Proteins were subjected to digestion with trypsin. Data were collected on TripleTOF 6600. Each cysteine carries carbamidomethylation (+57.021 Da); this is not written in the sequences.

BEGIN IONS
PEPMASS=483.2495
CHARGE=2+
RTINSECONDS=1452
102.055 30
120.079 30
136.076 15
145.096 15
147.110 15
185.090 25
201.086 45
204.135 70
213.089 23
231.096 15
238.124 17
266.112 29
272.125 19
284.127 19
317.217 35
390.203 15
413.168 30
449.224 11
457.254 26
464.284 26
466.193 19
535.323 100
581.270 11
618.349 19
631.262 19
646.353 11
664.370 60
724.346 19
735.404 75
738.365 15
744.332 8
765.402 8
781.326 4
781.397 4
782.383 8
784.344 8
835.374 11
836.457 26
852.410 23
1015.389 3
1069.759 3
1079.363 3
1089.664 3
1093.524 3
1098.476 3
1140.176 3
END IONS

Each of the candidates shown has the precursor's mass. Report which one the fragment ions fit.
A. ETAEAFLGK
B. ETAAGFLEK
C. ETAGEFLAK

Answer: A

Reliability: 99%
What each peak is:
y5 535.323
y7 735.404
y2 204.135
y6 664.370
int(AE) 201.086
y3 317.217
a1 102.055
imm F 120.079
b4-H2O 413.168
y4 464.284
y8 836.457
b2-H2O 213.089
b3-H2O 284.127
int(AEA) 272.125
b6-H2O 631.262
y1 147.110
b2 231.096
y6-H2O 646.353